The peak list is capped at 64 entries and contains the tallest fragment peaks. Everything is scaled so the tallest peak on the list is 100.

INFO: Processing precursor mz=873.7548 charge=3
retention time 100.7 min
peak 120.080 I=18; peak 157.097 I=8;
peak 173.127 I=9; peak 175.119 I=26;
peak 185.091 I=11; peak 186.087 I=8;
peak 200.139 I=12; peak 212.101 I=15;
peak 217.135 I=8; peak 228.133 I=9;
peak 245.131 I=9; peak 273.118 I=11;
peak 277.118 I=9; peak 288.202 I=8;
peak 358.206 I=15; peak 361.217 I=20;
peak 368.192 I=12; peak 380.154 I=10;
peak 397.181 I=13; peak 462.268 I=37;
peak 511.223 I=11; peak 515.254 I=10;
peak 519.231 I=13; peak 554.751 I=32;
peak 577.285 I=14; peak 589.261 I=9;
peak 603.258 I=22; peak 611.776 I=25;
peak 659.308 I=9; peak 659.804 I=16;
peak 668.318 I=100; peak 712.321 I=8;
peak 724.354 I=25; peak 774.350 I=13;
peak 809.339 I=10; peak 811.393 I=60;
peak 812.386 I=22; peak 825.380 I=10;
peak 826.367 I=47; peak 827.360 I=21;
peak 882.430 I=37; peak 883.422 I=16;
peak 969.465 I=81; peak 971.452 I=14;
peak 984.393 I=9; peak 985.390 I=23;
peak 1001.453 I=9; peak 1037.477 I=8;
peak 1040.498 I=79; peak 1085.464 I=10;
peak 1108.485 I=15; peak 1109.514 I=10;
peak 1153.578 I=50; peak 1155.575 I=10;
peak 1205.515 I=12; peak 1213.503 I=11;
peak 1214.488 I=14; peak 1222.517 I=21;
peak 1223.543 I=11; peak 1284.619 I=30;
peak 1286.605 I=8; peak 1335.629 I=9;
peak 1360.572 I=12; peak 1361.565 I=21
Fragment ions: y(1) = 175.119; y(4) = 462.268; y(5) = 577.285; y(6) = 724.354; y(7) = 811.393; y(8) = 882.430; y(9) = 969.465; y(10) = 1040.498; y(11) = 1153.578; y(12) = 1284.619; y(24)^3 = 812.386; b(2) = 185.091; b(8) = 712.321; b(9) = 826.367; b(11) = 1037.477; b(12) = 1108.485; b(14) = 1335.629; y(3)-17 = 358.206; b(9)-17 = 809.339; b(13)-17 = 1205.515; a(2) = 157.097; int. NA = 186.087; int. NL-28 = 200.139; int. NP = 212.101; int. LM-28 = 217.135; int. NL = 228.133; int. LM = 245.131; int. GTN = 273.118; int. NPNA = 397.181; Imm-F = 120.080
Top candidate: SPTGPGTNNPNANLMLASASFDSTVR
Assignment confidence: 98%
Modifications: none
Chemical formula: C109H175N33O40S
Error: +1.2 ppm
Intensity explained: 56%
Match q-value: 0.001
Source protein: F-box-like/WD repeat-containing protein TBL1XR1 (Tbl1xr1, Q8BHJ5)
Measured neutral mass: 2618.243 Da

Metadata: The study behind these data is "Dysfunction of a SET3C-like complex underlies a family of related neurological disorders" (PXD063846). The specimen is from Mus musculus. Conditions of this sample: strain: Flp-In T-REx 293; material: cells; genotype: TBLR1 knockout; treatment: bait: wild-type TBLR1-mCherry. Digestion: trypsin. Fragmentation by HCD.